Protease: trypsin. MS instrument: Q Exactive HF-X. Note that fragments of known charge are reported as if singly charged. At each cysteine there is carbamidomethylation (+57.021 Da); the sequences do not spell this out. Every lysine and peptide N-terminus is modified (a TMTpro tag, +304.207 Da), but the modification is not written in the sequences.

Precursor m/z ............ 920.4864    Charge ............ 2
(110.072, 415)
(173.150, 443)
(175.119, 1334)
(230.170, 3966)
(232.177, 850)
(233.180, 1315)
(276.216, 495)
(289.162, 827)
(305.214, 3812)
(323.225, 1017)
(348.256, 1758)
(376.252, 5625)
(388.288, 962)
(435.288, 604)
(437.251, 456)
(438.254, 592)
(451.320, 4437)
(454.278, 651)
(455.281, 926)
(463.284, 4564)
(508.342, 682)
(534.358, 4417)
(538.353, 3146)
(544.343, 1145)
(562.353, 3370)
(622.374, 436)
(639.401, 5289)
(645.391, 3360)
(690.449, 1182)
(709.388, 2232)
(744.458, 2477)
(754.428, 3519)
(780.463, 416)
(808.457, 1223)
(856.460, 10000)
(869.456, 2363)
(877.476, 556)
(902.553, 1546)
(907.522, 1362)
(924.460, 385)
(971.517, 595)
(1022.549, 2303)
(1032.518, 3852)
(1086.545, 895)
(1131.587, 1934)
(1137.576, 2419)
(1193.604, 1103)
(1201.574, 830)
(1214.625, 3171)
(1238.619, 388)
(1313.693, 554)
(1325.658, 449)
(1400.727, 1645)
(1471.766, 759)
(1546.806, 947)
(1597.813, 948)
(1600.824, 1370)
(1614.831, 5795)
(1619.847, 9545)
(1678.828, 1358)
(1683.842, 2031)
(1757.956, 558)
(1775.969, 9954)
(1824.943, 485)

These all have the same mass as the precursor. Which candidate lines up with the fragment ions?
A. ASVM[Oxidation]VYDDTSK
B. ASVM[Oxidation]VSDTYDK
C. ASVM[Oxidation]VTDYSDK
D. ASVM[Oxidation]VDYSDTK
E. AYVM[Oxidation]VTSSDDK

A: ASVM[Oxidation]VYDDTSK. The number of matched b and y ions is 15 for A, 8 for B, 8 for C, 10 for D and 2 for E.

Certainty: 99%
Peak assignments:
305.214: tag ion
348.256: a(1)
376.252: b(1)
435.288: a(2)
451.320: y(1)
463.284: b(2)
534.358: a(3)
538.353: y(2)
544.343: b(3)-H2O
562.353: b(3)
622.374: y(3)-NH3
639.401: y(3)
645.391: b(4)-CH4SO
709.388: b(4)
744.458: b(5)-CH4SO
754.428: y(4)
780.463: a(5)
808.457: b(5)
869.456: y(5)
907.522: b(6)-CH4SO
971.517: b(6)
1022.549: b(7)-CH4SO
1032.518: y(6)
1086.545: b(7)
1131.587: y(7)
1137.576: b(8)-CH4SO
1201.574: b(8)
1214.625: y(8)-CH4SO
1238.619: b(9)-CH4SO
1313.693: y(9)-CH4SO
1325.658: b(10)-CH4SO
1400.727: y(10)-CH4SO